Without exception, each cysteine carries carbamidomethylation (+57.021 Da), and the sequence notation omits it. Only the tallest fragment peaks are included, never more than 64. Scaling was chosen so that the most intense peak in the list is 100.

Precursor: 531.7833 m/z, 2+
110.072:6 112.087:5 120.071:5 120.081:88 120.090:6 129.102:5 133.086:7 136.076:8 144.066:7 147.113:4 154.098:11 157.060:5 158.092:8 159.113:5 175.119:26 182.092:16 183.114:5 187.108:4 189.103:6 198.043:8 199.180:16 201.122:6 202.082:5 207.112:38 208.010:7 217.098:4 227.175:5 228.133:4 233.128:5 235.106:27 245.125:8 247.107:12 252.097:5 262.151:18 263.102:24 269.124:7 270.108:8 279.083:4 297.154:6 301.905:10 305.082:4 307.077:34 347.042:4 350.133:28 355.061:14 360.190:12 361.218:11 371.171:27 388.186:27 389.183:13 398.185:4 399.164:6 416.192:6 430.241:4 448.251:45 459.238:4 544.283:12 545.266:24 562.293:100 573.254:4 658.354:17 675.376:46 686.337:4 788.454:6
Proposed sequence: [-17.0265]-QYLLNSVSR, 99%
Modified residues: cyclisation to pyroglutamate on the N-terminus | Theoretical neutral mass: 1061.5506 Da | Bonds covered: 7 of 8 | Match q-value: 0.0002 | Precursor neutral mass: 1061.552 Da | Residues the ladder does not order: Q1-Y2
Matched peaks:
  112.087 R-NH3 immonium
  136.076 Y immonium
  158.092 y1-NH3+
  159.113 internal-SV-CO
  175.119 y1+
  187.108 internal-SV
  199.180 internal-LL-CO
  202.082 internal-NS
  227.175 internal-LL
  228.133 internal-LN
  245.125 y2-NH3+
  247.107 a2+
  262.151 y2+
  360.190 a3+
  361.218 y3+
  388.186 b3+
  430.241 y4-H2O+
  448.251 y4+
  544.283 y5-H2O+
  545.266 y5-NH3+
  562.293 y5+
  658.354 y6-NH3+
  675.376 y6+
  788.454 y7+

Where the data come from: Proteolytic enzyme: trypsin. For these measurements the instrument was Q Exactive and fragmentation was done by HCD.